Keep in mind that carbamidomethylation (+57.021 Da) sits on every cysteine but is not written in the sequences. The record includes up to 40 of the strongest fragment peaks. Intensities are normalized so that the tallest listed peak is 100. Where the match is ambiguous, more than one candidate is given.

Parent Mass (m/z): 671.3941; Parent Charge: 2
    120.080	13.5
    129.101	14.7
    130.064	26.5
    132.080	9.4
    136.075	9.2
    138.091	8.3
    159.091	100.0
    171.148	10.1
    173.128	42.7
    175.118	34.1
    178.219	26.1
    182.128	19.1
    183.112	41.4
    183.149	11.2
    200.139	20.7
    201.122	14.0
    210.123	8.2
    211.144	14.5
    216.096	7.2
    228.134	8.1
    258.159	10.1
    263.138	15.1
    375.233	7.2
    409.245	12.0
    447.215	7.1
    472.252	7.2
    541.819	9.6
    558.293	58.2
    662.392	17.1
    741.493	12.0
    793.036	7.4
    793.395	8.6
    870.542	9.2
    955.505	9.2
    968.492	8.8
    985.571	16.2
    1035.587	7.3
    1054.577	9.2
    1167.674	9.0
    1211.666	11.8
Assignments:
| m/z | ion |
|---|---|
| 173.128 | a2 |
| 183.112 | b2-H2O |
| 175.118 | y1 |
| 662.392 | precursor-H2O++ |
| 985.571 | y8 |
| 201.122 | b2 |
| 741.493 | y6 |
| 1211.666 | y10-NH3 |
| 870.542 | y7 |
| 1054.577 | b9 |
| 955.505 | b8 |
| 1167.674 | b10 |
| 472.252 | b4 |
Proposed sequence: ISRDELLQVLR
Confidence in the match: 0.99
PTMs: none
Elemental formula: C58H104N18O18
Calculated mass: 1340.7776 Da
Backbone bonds with an ion: 7 of 10
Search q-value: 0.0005
From protein: Calcineurin B homologous protein 1 (CHP1, Q99653)
Measured neutral mass: 1340.774 Da
Order not fixed by the main ion series: I1-S2, L6-Q8

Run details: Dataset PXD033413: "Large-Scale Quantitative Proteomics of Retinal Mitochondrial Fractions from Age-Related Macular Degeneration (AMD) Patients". Species of origin: Homo sapiens. Sample conditions: material: retinal pigment epithelium, organelle-enriched fraction; clinical group: early AMD (Minnesota Grading System stage 2). The digestion used trypsin. Instrument = Orbitrap Fusion Lumos.